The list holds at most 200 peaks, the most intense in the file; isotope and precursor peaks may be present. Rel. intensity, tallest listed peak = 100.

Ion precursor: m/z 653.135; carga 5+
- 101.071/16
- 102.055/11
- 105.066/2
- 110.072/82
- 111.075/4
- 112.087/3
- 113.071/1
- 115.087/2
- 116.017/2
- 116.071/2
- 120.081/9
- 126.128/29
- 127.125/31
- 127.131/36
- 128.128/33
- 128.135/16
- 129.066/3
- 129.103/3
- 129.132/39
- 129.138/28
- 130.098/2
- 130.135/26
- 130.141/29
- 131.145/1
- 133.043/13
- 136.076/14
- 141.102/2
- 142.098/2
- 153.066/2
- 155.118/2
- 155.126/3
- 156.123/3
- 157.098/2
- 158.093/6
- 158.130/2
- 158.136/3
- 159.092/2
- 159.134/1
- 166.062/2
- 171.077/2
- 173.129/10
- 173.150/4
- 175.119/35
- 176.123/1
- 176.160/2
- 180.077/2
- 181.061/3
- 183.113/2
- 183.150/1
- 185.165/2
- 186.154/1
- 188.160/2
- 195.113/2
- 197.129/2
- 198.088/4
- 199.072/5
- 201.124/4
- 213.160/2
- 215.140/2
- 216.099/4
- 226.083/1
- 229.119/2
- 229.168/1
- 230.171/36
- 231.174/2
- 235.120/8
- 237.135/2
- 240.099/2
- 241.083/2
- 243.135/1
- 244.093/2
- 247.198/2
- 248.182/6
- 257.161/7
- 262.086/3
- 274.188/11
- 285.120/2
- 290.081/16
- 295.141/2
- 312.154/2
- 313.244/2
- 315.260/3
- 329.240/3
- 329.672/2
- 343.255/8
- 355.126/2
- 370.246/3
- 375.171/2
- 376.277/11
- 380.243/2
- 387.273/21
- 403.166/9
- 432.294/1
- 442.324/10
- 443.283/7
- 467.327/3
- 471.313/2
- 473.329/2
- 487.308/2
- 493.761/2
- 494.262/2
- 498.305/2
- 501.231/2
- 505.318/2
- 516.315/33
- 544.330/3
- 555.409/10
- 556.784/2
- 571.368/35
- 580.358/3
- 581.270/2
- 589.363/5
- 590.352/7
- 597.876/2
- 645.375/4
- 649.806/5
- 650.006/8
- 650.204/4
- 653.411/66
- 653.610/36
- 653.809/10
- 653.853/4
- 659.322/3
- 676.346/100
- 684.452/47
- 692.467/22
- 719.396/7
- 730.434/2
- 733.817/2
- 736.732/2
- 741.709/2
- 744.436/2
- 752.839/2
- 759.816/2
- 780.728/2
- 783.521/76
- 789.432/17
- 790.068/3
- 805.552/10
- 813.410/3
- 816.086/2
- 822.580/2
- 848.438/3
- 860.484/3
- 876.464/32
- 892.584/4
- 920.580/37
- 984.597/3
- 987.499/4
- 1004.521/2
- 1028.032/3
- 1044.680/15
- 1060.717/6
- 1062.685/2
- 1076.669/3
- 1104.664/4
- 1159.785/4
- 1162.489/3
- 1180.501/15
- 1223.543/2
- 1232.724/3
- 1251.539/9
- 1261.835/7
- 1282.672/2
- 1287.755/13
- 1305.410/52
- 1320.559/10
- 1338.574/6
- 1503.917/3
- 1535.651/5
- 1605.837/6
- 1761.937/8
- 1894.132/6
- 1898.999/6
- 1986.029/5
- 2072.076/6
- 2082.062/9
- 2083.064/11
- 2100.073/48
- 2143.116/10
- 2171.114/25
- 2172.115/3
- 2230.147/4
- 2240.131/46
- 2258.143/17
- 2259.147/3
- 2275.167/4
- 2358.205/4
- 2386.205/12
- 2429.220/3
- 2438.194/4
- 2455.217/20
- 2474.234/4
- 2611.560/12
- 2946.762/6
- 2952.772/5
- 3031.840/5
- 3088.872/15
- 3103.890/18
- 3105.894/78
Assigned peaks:
mz,ion
101.071,Q immonium
102.055,E immonium
110.072,H immonium
111.075,H immonium M+1
112.087,R-NH3 immonium
126.128,tag reporter
127.125,tag reporter
127.131,tag reporter
128.128,tag reporter
128.135,tag reporter
129.132,tag reporter
129.138,tag reporter
130.135,tag reporter
130.141,tag reporter
131.145,tag reporter
133.043,C(cam) immonium
158.093,y1-NH3
173.129,int(SL-CO)
175.119,y1
176.123,y1 M+1
183.113,int(SL-H2O)
185.165,int(IV-CO)
198.088,int(SQ-H2O)
201.124,int(SL)
213.160,int(IV)
215.140,int(EI-CO)
216.099,int(SQ)
229.119,int(VE)
230.171,tag ion
231.174,tag ion M+1
235.120,int(HP)
237.135,int(VH)
243.135,int(EI)
257.161,y2-NH3
262.086,int(C(cam)E-CO)
274.188,y2
290.081,int(C(cam)E)
315.260,a1
329.672,y5-H2O^2
343.255,b1
370.246,y3-NH3
387.273,y3
403.166,int(LC(cam)E)
442.324,b2
493.761,y8-H2O^2
494.262,y8-H2O^2 M+1
498.305,y4-H2O
516.315,y4
571.368,b3
659.322,y5-NH3
676.346,y5
684.452,b4
783.521,b5
789.432,y6
876.464,y7
892.584,a6
920.580,b6
987.499,y8-NH3
1004.521,y8
1076.669,a8
1104.664,b8
1232.724,b9
1605.837,b12
1761.937,b13
1898.999,b14
1986.029,b15
2072.076,a16
2082.062,b16-H2O
2083.064,b16-H2O M+1
2100.073,b16
2143.116,a17
2171.114,b17
2172.115,b17 M+1
2230.147,a18
2240.131,b18-H2O
2258.143,b18
2259.147,b18 M+1
2358.205,a19
2386.205,b19
2455.217,b20-H2O
Best candidate: (tmt)-LVEIVHPSQEEDRHSNASQSLC(cam)EIVR
Estimated confidence: 99%
Mods: a TMT 6/10/11-plex tag on the N-terminus and carbamidomethylation on C22; Theoretical neutral mass: 3260.6411 Da; Species: Homo sapiens; Precursor neutral mass: 3260.639 Da; Order taken from the database: P7-S8, E10-D12

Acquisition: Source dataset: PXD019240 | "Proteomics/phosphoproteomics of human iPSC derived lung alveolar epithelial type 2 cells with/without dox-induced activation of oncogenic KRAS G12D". Species: Homo sapiens. Digested with trypsin. Spectra were acquired on Q Exactive HF-X. Fragments with a clear isotope pattern were recalculated as singly charged ions.